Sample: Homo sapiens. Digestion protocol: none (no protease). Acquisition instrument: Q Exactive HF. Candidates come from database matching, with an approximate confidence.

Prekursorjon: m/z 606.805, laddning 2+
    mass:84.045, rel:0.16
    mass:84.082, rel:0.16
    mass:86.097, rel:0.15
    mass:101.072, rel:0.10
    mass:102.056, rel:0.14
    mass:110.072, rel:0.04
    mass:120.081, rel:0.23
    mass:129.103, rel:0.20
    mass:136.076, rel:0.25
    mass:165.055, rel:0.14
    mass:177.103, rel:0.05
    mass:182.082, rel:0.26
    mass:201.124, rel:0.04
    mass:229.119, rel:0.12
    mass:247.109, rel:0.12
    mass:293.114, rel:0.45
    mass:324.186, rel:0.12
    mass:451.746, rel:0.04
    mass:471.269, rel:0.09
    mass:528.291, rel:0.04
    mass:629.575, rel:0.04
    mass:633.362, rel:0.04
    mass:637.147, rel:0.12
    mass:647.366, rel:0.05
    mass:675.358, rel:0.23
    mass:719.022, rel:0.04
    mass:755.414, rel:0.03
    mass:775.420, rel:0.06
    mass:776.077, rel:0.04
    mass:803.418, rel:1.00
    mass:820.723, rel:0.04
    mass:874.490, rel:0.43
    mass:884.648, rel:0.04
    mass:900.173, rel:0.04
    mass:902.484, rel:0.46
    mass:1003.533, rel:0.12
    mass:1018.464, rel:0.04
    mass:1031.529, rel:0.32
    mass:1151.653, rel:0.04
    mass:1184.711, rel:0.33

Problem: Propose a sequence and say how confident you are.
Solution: SRVQGFQVEY
ID confidence: 0.99

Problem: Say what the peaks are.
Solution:
803.418 b7
902.484 b8
293.114 y2-H2O
874.490 a8
1031.529 b9
182.082 y1
136.076 immonium Y
675.358 b6
120.081 immonium F
84.045 immonium E-H2O
102.056 immonium E
229.119 int VE
1003.533 a9
101.072 immonium Q
471.269 b4
775.420 a7
647.366 a6
201.124 int VE-CO
528.291 b5
451.746 b8^2+

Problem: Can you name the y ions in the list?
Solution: y1.

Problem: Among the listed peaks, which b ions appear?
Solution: b4, b5, b6, b7, b8 and b9.